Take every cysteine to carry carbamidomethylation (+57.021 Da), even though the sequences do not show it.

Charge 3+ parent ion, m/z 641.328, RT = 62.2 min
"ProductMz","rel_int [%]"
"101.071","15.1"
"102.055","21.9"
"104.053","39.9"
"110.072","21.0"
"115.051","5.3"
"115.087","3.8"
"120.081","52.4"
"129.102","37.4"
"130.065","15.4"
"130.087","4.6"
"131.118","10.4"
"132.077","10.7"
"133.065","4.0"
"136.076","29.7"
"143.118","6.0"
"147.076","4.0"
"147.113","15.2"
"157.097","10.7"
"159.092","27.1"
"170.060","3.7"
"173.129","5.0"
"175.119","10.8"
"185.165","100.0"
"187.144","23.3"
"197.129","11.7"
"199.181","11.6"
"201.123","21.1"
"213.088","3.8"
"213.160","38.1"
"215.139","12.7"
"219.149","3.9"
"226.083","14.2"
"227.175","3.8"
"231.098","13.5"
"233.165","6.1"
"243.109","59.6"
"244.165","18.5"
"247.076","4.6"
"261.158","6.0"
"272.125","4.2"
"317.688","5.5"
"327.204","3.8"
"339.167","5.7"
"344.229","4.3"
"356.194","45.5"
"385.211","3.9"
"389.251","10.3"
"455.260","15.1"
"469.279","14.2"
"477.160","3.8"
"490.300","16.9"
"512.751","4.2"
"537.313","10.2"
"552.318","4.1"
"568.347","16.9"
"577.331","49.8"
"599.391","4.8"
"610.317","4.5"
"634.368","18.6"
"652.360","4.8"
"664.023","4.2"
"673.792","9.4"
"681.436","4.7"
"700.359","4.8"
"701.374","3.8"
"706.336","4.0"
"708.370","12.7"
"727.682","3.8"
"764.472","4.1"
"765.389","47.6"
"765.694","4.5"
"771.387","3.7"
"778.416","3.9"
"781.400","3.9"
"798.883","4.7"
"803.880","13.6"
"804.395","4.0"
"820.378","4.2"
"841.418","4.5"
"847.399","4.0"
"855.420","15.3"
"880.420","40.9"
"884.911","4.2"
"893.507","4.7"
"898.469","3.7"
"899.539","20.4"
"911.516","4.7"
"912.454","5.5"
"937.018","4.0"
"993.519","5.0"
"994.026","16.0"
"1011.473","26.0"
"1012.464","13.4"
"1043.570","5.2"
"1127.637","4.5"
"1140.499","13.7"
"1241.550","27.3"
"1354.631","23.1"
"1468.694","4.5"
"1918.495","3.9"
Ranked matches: {"VINQILTEMDGMSTKKN": "99%"}
Modified residues: none | Calculated monoisotopic mass: 1920.9649 Da | Matched intensity: 46% | Backbone bonds with an ion: 14 of 16 | From protein: Transitional endoplasmic reticulum ATPase (VCP, P55072) | Protein's organism: Homo sapiens | Neutral mass: 1920.962 Da | Stretches of unproven order: V1-I2, K16-N17
Annotation: {"immonium Q": 101.071, "immonium E": 102.055, "immonium M": 104.053, "y1-H2O": 115.051, "a2": 185.165, "b2": 213.160, "y2": 261.158, "b3": 327.204, "int INQ": 356.194, "y3": 389.251, "b4": 455.260, "int INQI": 469.279, "y4": 490.300, "b5": 568.347, "y5": 577.331, "b6": 681.436, "y6": 708.370, "b7-H2O": 764.472, "y7": 765.389, "y15(2+)": 855.420, "y8": 880.420, "b8-H2O": 893.507, "b8": 911.516, "y9": 1011.473, "y10": 1140.499, "y11": 1241.550, "y12": 1354.631}

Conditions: Organism: Homo sapiens. Experimental condition: extract: K-GG peptide immunoprecipitation; treatment: none. The fragments were produced by HCD.